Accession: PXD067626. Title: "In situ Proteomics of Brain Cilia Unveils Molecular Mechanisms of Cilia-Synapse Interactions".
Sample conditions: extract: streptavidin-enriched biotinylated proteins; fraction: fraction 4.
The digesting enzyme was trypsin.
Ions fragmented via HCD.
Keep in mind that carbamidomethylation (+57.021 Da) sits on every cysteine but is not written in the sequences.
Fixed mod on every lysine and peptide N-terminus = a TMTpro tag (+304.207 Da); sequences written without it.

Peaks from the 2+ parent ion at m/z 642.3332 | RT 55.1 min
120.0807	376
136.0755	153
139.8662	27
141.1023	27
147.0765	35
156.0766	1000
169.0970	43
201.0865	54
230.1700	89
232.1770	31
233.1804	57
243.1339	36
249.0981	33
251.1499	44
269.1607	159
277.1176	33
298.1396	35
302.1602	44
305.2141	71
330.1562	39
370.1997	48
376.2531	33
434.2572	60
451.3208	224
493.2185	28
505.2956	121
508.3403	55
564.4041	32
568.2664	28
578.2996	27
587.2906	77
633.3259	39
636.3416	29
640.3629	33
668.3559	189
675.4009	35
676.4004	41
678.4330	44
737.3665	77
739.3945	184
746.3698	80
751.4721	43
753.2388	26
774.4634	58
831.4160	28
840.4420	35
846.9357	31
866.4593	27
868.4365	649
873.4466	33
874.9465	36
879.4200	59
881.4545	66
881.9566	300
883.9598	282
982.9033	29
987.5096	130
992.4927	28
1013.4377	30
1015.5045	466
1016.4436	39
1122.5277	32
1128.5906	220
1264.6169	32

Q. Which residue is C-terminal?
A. Histidine, i.e. H.

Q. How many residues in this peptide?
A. Its length is 8 residues.

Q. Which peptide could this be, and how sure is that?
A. AEYAEFLH
Match probability: 99%

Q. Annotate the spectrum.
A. 156.0766 is y1, 269.1607 is y2, 376.2531 is b1, 505.2956 is b2, 668.3559 is b3, 739.3945 is b4, 868.4365 is b5, 1015.5045 is b6, 1128.5906 is b7, 251.1499 is y2-H2O, 640.3629 is a3, 840.4420 is a5, 987.5096 is a6, 633.3259 is p-H2O²⁺, 201.0865 is int(AE), 277.1176 is int(EF), 120.0807 is immonium F, 136.0755 is immonium Y, 305.2141 is whole tag